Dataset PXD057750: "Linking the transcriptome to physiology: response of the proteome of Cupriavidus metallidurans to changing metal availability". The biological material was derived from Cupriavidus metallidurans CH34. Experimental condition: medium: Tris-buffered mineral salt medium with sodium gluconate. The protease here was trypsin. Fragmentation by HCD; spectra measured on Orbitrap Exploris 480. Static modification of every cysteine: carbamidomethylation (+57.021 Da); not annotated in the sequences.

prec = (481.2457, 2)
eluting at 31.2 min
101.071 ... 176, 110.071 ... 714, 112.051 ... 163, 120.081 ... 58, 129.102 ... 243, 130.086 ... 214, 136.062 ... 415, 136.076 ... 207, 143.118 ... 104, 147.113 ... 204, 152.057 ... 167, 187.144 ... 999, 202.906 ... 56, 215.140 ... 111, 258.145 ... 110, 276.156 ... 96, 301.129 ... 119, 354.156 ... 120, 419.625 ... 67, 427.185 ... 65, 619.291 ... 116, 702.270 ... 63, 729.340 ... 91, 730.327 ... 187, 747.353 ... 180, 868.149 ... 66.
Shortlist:
  TLQDDIEK (confidence 0.99)
Theoretical neutral mass: 960.4764 Da
Mass error: +0.5 ppm
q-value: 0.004
Protein: Pantothenate synthetase (panC, Q1LJM9)
Residues: 70-77
Order not shown by the fragments: T1-L2, D4-I6
Peaks accounted for: 101.071 Imm-Q, 129.102 y1-18, 130.086 y1-17, 147.113 y1, 187.144 a2, 215.140 b2, 258.145 y2-18, 276.156 y2, 619.291 y5, 729.340 y6-18, 730.327 y6-17, 747.353 y6